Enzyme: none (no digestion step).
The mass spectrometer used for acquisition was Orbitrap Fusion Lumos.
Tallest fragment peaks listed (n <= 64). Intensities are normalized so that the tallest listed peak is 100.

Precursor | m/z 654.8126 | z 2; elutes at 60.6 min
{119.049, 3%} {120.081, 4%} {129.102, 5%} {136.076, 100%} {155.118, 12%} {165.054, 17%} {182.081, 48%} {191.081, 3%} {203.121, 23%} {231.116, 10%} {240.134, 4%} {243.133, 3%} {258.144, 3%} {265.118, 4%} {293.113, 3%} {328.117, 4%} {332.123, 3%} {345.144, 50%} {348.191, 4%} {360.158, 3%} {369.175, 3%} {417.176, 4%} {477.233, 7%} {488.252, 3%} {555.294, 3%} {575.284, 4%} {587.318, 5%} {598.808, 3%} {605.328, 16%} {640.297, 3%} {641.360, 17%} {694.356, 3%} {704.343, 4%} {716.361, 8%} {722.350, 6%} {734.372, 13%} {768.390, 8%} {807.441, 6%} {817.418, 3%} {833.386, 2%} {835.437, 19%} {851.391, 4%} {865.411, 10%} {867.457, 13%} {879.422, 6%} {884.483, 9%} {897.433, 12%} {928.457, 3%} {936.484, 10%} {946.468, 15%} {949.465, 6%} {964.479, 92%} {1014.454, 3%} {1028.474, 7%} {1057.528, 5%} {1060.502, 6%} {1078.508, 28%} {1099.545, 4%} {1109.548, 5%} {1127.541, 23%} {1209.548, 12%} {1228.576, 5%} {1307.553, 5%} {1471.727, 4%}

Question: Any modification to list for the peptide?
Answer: None.

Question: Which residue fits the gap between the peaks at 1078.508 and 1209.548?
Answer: The step is 131.040; methionine (M) has residue mass 131.040 and matches it.

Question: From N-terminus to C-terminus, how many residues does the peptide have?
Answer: The peptide is 10 residues long.

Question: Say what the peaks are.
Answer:
  136.076 imm. Y
  964.479 b8
  345.144 y2
  182.081 y1
  1078.508 y8
  203.121 a2
  1127.541 b9
  835.437 b7
  946.468 b8-H2O
  1209.548 y9
  231.116 b2
  936.484 a8
  477.233 internal SFLE
  949.465 y7
  722.350 b6
  807.441 a7
  1060.502 y8-H2O
  120.081 imm. F
  704.343 b6-H2O
  348.191 internal SFL
  265.118 internal EY-CO
  1099.545 a9
  575.284 b5
  240.134 internal EK-H2O
  243.133 internal LE
  360.158 b3
  488.252 b4
  293.113 internal EY
  694.356 a6
  258.144 internal EK

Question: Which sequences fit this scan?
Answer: VMEKSFLEYY
Estimated probability: 99%

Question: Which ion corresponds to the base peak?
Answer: m/z 136.076 is identified as imm. Y, representing the immonium ion of tyrosine.

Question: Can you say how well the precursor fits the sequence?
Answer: The expected m/z is 654.8127, making the error -0.1 ppm.